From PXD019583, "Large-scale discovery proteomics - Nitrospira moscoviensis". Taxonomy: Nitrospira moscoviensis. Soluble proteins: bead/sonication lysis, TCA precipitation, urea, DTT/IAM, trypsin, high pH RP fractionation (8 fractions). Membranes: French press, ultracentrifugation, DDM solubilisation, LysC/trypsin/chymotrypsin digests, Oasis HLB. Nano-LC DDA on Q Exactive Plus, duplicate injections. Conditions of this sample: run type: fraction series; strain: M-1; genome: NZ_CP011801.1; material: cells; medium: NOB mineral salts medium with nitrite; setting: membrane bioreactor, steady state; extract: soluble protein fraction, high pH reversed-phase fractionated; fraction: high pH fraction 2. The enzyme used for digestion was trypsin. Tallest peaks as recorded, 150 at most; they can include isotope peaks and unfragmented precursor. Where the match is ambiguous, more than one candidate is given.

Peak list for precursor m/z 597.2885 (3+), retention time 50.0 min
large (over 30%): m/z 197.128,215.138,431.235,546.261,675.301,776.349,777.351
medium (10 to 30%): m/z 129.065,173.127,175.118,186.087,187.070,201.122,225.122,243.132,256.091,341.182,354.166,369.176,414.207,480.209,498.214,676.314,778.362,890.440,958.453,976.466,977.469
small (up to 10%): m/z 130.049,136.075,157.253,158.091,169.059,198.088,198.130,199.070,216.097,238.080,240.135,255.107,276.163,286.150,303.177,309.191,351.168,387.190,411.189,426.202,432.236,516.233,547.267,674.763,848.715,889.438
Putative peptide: EIEGSLGQSLTEDQQR
Posterior probability: 99%
Theoretical neutral mass: 1788.8490 Da | Mass error: -3.0 ppm | Cleavages seen: 10 of 15 | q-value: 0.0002 | Organism: Nitrospira moscoviensis | Observed mass: 1788.844 Da | Residues whose order the peaks leave open: E1-I2, E3-S5, L6-Q8
Identified fragments: 158.091 is y1-NH3+ | 169.059 is internal EG-H2O | 173.127 is internal SL-CO | 175.118 is y1+ | 186.087 is internal GQ | 187.070 is internal EG | 198.088 is internal QS-H2O | 201.122 is internal SL | 215.138 is a2+ | 216.097 is internal QS | 225.122 is b2-H2O+ | 243.132 is b2+ | 286.150 is y2-NH3+ | 303.177 is y2+ | 354.166 is b3-H2O+ | 411.189 is b4-H2O+ | 414.207 is y3-NH3+ | 431.235 is y3+ | 432.236 is y3+ iso1 | 498.214 is b5-H2O+ | 516.233 is b5+ | 546.261 is y4+ | 547.267 is y4+ iso1 | 675.301 is y5+ | 776.349 is y6+ | 777.351 is y6+ iso1 | 889.438 is y7+ | 958.453 is y8-H2O+ | 976.466 is y8+ | 977.469 is y8+ iso1